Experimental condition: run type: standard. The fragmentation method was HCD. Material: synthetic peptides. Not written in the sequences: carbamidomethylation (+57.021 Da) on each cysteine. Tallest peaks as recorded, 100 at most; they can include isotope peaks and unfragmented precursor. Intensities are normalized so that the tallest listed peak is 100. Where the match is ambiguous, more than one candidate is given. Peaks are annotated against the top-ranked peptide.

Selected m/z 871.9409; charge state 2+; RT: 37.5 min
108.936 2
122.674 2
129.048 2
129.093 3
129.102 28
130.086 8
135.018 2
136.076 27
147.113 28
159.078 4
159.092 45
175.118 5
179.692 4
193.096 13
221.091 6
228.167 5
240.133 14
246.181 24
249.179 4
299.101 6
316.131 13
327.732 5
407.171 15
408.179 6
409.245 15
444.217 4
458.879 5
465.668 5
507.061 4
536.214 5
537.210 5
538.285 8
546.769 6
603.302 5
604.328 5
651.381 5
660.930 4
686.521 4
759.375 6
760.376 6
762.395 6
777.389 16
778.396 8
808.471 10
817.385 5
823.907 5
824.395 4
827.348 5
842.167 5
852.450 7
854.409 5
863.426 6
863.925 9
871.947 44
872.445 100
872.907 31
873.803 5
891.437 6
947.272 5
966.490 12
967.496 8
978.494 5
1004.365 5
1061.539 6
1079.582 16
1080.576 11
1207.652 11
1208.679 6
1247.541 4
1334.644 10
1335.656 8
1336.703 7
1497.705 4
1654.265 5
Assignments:
mz,ion
147.113,y1
246.181,y2
409.245,y3
538.285,y4
651.381,y5
852.450,y7
966.490,y8
1079.582,y9
1207.652,y10
604.328,y10++
1336.703,y11
221.091,b2
407.171,b3
536.214,b4
777.389,b6
891.437,b7
546.769,b9++
603.302,b10++
1334.644,b11
1497.705,b12
129.102,y1-H2O
130.086,y1-NH3
759.375,b6-H2O
193.096,a2
863.426,p-NH3++
871.947,p++
316.131,WE internal
136.076,imm. Y
159.092,imm. W
760.376,b6-H2O iso1
778.396,b6 iso1
863.925,p-NH3++ iso1
967.496,y8 iso1
1080.576,y9 iso1
1335.656,b11 iso1
Best hit: GYWEKLNSNLEYVK (high, 99%)
Mods: none | Formula: C81H119N19O24 | Calculated monoisotopic mass: 1741.8675 Da | Matched intensity: 59%